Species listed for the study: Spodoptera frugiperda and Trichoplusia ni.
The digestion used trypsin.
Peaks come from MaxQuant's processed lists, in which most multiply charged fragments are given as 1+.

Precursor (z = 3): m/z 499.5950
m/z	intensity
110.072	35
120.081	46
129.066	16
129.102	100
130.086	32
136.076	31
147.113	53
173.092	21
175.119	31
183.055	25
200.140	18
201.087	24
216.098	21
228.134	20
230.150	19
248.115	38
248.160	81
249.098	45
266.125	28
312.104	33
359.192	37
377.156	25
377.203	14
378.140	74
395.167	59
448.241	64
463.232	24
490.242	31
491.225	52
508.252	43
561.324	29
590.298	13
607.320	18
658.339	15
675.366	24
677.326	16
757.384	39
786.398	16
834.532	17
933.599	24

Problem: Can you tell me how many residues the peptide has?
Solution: 13 amino acid residues.

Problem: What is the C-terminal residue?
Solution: Residue: lysine (K).

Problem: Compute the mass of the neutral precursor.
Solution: By the relation M = (m/z − 1.00728) × 3, M is 1495.763 Da.

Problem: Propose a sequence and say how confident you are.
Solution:
  QHEIVSQNLAETK [99%]

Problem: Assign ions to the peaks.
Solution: y1-H2O at 129.10, y2 at 248.16, b3-NH3 at 378.14, y4 at 448.24, b3 at 395.17, y1 at 147.11, b4-NH3 at 491.23, b2-NH3 at 249.10, b4 at 508.25, b2-H2O at 248.12, y3-H2O at 359.19, immonium H at 110.07, y1-NH3 at 130.09, b4-H2O at 490.24, y5 at 561.32, b2 at 266.13, b3-H2O at 377.16, y6 at 675.37, AE internal at 201.09, SQ internal at 216.10, AE-CO internal at 173.09, NL internal at 228.13, y2-H2O at 230.15, b5 at 607.32, NL-CO internal at 200.14, b6-NH3 at 677.33, y7-NH3 at 786.40, y6-NH3 at 658.34, y3 at 377.20, b5-NH3 at 590.30

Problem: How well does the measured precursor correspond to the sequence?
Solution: The mass error is +0.1 ppm, as the calculated m/z is 499.5950.